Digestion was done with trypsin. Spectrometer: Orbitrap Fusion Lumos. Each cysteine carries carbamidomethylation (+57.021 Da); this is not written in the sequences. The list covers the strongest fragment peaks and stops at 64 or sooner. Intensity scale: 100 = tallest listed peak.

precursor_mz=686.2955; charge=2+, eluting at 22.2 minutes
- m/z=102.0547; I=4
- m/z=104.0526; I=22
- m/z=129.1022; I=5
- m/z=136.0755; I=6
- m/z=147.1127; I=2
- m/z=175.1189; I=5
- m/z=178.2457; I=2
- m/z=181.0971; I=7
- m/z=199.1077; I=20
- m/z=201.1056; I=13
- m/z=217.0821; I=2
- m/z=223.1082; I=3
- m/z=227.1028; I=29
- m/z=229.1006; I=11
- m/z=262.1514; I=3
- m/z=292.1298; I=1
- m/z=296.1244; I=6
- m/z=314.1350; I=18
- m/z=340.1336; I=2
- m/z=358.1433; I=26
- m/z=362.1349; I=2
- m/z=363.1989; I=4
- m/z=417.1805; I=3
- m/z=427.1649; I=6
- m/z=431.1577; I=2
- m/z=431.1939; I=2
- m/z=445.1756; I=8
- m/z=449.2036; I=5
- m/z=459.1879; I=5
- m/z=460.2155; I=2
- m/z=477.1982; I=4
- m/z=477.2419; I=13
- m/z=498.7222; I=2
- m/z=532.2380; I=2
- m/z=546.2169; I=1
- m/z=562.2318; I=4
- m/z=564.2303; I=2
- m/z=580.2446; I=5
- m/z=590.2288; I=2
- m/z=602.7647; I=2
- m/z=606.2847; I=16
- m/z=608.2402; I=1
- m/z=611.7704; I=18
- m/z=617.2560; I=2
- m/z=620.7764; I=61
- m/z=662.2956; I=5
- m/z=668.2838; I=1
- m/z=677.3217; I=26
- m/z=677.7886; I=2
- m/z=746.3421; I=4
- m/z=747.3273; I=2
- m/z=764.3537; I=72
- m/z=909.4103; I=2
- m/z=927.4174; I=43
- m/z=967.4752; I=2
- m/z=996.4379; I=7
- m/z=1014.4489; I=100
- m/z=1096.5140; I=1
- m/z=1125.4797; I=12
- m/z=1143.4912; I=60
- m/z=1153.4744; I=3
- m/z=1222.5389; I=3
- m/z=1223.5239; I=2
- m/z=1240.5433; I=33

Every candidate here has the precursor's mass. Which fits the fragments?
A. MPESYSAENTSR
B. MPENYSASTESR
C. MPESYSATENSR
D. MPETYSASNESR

MPESYSAENTSR (A). Counting the matched b and y ions gives 16 for A, 8 for B, 14 for C and 9 for D.

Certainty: 0.99
Peak identities:
Imm-E 102.0547
Imm-M 104.0526
Imm-Y 136.0755
y1 175.1189
internal PE-CO 199.1077
a2 201.1056
internal ES 217.0821
internal PE 227.1028
b2 229.1006
y2 262.1514
internal PES-H2O 296.1244
internal PES 314.1350
b3-H2O 340.1336
b3 358.1433
y3 363.1989
a4 417.1805
b4-H2O 427.1649
b4 445.1756
y4-NH3 460.2155
internal PESY 477.1982
y4 477.2419
y9-H2O^2+ 498.7222
internal PESYS 564.2303
a5 580.2446
b5-H2O 590.2288
y5 606.2847
b5 608.2402
y11-H2O^2+ 611.7704
y11^2+ 620.7764
y6 677.3217
parent-NH3^2+ 677.7886
y7-H2O 746.3421
y7-NH3 747.3273
y7 764.3537
y8-H2O 909.4103
y8 927.4174
y9-H2O 996.4379
y9 1014.4489
y10-H2O 1125.4797
y10 1143.4912
y11-H2O 1222.5389
y11-NH3 1223.5239
y11 1240.5433